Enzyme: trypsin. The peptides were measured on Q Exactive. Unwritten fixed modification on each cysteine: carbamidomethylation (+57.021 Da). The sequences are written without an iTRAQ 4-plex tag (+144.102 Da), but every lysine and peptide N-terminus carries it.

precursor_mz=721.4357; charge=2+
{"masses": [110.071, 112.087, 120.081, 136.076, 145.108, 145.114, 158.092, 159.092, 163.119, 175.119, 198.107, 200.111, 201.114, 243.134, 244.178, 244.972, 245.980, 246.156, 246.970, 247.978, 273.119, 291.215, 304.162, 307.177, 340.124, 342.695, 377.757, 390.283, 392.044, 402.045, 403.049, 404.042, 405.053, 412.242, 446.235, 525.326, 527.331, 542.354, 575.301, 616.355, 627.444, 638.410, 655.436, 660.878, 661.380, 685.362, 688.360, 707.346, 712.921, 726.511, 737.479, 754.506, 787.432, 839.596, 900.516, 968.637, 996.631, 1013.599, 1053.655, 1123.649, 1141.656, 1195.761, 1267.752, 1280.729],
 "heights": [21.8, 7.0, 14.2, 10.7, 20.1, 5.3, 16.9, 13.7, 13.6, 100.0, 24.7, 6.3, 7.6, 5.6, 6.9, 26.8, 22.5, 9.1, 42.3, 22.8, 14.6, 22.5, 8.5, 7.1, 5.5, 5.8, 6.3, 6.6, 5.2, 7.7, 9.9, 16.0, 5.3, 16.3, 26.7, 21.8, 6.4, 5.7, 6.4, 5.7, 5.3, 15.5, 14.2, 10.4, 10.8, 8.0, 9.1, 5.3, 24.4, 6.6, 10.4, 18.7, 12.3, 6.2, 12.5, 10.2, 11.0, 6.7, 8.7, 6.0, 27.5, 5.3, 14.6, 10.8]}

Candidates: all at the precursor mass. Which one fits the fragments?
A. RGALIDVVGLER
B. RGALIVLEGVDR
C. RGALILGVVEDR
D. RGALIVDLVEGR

Chosen: B (RGALIVLEGVDR). b and y ions with a match: 9 for A, 15 for B, 8 for C and 11 for D.

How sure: very strong, 99%
Matched peaks: 175.119 [y1], 1141.656 [y11], 446.235 [y4], 712.921 [prec-NH3(2+)], 525.326 [b4-NH3], 145.108 [whole tag], 754.506 [b6], 158.092 [y1-NH3], 412.242 [b3-NH3], 638.410 [b5-NH3], 1267.752 [b11], 273.119 [y2-NH3], 655.436 [b5], 900.516 [y8], 787.432 [y7], 996.631 [b8], 737.479 [b6-NH3], 968.637 [a8], 688.360 [y6], 1053.655 [b9], 112.087 [R-NH3 immonium], 1013.599 [y9], 726.511 [a6], 527.331 [b9(2+)], 377.757 [b6(2+)], 1123.649 [y11-H2O], 542.354 [b4], 243.134 [int LE], 627.444 [a5]